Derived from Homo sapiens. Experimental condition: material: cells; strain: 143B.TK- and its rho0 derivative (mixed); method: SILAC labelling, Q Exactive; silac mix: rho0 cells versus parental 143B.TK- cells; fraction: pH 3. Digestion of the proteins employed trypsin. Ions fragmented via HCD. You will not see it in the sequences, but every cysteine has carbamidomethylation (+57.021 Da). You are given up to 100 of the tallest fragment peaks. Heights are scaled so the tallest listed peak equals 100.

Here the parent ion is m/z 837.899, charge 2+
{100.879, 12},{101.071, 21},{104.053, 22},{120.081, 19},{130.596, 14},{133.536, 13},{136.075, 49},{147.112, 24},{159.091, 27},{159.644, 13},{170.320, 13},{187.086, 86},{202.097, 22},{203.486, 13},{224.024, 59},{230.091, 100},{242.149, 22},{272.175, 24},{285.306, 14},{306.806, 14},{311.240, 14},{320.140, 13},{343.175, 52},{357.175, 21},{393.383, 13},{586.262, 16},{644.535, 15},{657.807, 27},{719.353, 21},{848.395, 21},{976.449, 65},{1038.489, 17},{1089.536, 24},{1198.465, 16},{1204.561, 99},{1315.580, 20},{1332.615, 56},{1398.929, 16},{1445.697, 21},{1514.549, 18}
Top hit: [Carbamyl]-WLQDLQEENESLK
ID confidence: secure, 99%
Elemental formula: C72H111N19O27
Theoretical neutral mass: 1673.7897 Da
Source protein: Kinectin (KTN1, Q86UP2)
Protein positions: 896-908
Species: Homo sapiens
Order not fixed by the main ion series: E8-L12
Fragment matches:
* 101.071 = imm(Q)
* 147.112 = y1
* 159.091 = imm(W)
* 202.097 = a1
* 230.091 = b1
* 242.149 = LQ internal
* 343.175 = b2
* 357.175 = LQD internal
* 586.262 = b4
* 657.807 = y11-H2O++
* 719.353 = y6
* 848.395 = y7
* 976.449 = y8
* 1089.536 = y9
* 1204.561 = y10
* 1332.615 = y11
* 1445.697 = y12